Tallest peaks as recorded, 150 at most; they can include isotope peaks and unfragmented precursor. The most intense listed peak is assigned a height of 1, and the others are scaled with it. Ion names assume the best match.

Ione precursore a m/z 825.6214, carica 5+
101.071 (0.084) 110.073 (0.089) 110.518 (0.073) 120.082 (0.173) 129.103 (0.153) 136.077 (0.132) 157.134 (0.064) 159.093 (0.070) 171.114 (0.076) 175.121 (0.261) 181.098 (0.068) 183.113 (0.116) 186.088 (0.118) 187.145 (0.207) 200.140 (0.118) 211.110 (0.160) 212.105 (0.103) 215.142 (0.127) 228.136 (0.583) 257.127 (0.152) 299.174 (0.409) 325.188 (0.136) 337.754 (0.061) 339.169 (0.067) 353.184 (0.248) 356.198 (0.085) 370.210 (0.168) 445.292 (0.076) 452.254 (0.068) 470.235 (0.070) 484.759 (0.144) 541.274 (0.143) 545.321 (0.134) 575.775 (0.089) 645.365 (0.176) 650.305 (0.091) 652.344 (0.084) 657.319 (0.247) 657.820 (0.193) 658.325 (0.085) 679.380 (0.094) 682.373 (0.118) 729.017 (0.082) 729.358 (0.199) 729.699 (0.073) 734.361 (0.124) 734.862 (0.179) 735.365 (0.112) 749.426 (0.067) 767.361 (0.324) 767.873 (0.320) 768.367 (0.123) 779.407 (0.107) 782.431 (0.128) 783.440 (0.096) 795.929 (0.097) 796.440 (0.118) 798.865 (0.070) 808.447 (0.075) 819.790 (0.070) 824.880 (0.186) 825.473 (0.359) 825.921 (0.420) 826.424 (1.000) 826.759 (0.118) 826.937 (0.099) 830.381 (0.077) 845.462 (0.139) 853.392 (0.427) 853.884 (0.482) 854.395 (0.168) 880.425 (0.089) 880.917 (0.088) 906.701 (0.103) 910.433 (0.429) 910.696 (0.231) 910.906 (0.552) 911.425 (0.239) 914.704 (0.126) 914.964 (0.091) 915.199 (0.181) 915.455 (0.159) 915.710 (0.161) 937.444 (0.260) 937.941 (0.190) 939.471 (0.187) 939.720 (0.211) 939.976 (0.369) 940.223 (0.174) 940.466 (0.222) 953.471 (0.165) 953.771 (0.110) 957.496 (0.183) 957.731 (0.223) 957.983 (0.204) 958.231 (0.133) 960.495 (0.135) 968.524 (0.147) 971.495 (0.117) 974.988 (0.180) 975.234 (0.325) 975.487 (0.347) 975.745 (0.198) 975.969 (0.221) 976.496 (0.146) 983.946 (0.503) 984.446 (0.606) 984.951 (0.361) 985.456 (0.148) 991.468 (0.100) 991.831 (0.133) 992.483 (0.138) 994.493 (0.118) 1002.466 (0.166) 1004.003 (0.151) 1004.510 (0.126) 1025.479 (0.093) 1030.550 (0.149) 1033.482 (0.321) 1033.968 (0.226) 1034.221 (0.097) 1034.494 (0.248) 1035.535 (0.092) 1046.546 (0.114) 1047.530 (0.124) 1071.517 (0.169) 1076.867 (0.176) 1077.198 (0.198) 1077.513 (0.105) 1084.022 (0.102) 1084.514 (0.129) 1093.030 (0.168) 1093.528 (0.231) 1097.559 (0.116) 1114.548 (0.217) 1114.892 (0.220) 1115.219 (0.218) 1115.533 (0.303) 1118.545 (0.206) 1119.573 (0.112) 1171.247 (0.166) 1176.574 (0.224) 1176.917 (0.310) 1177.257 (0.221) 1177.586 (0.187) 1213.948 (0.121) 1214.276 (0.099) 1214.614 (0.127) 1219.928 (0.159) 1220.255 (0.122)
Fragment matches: 175.12 y1 +R, 445.29 y4 +AAK, 645.37 y6 +AE, 782.43 y7 +H, 968.52 y8 +W, 484.76 y8(2+), 1097.56 y9 +E, 657.32 y11(2+) +SE, 767.36 y13(2+) +GY, 853.39 y15(2+) +GD, 983.95 y17(2+) +FN, 1033.48 y18(2+) +V, 1118.55 y20(2+) +AV, 953.47 y25(3+), 1076.87 y28(3+) +QEI, 1114.55 y29(3+) +I, 1176.57 y31(3+) +SV, 228.14 b2 +LN, 299.17 b3 +A, 370.21 b4 +A, 211.11 b2-NH3, 353.18 b4-NH3, 452.25 b5-NH3, 200.14 a2, 257.13 internal-NAA, 356.20 internal-NAAV, 101.07 imm. Q, 110.07 imm. H, 120.08 imm. F, 136.08 imm. Y, 159.09 imm. W, 657.82 y11(2+) 13C, 658.33 y11(2+) 13C2, 783.44 y7 13C, 984.45 y17(2+) 13C, 984.95 y17(2+) 13C2, 985.46 y17(2+) 13C3, 1077.20 y28(3+) 13C, 1114.89 y29(3+) 13C, 1115.22 y29(3+) 13C2, 1176.92 y31(3+) 13C, 1177.26 y31(3+) 13C2, 1177.59 y31(3+) 13C3
Call: LNAAVQSVIQEIIKEHDAVVFNGDGYSEEWHAEAAKR (0.99)
Theoretical neutral mass: 4123.0399 Da
Mass error: +7.4 ppm
Backbone bonds with an ion: 19 of 36
From protein: Glutamine synthetase type III (C3Y92_15645, A0A4P6HNE3)
Neutral mass: 4123.071 Da
Residues the ladder does not order: L1-N2, V5-Q6, S7-V8, Q10-I12, I13-D17, A18-V19, F21-N22, G23-D24, G25-Y26, S27-E28, A32-E33, A34-K36

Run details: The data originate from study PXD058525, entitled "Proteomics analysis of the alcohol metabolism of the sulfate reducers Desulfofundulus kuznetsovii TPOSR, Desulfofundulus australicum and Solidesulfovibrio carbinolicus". The protein sample was treated with trypsin for digestion. The peptide ions were fragmented by HCD; the mass spectrometer was Orbitrap Exploris 480.